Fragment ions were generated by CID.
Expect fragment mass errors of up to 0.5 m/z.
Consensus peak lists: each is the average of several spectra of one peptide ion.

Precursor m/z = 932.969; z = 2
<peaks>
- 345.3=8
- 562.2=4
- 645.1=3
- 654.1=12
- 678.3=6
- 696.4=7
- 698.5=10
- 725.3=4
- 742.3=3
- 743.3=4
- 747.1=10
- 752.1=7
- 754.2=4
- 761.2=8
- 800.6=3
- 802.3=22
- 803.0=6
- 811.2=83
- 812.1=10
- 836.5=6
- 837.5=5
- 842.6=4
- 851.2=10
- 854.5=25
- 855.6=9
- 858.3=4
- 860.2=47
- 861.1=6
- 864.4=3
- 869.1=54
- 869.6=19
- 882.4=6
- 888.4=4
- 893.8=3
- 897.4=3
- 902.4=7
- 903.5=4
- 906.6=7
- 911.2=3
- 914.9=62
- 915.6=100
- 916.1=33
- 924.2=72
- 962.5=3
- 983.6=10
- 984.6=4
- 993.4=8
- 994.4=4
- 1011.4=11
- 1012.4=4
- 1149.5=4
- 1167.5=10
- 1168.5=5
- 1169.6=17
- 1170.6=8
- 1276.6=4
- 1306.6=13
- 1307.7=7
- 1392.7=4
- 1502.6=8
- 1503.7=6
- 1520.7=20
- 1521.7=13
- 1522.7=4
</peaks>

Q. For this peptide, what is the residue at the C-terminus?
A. K, that is, lysine.

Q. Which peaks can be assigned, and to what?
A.
m/z 345.3: y3
m/z 698.5: y6
m/z 854.5: y7
m/z 983.6: y8
m/z 1169.6: y9
m/z 1306.6: y10
m/z 654.1: y10 2+
m/z 811.2: y13 2+
m/z 696.4: b6
m/z 882.4: b7
m/z 1011.4: b8
m/z 1167.5: b9
m/z 1392.7: b11
m/z 1520.7: b12
m/z 860.2: b14 2+
m/z 836.5: y7-H2O
m/z 678.3: b6-H2O
m/z 864.4: b7-H2O
m/z 993.4: b8-H2O
m/z 1149.5: b9-H2O
m/z 1502.6: b12-H2O
m/z 924.2: p-H2O 2+
m/z 855.6: y7 M+1
m/z 984.6: y8 M+1
m/z 1012.4: b8 M+1
m/z 1168.5: b9 M+1
m/z 1170.6: y9 M+1
m/z 1307.7: y10 M+1
m/z 1521.7: b12 M+1

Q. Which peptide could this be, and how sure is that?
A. EDNSIHWERPQKPTK
Chance of being right: 99%
Close rivals: none

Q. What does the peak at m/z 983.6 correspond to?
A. The signal at m/z 983.6 corresponds to y8, namely the last 8 residues (ERPQKPTK), charge 1+.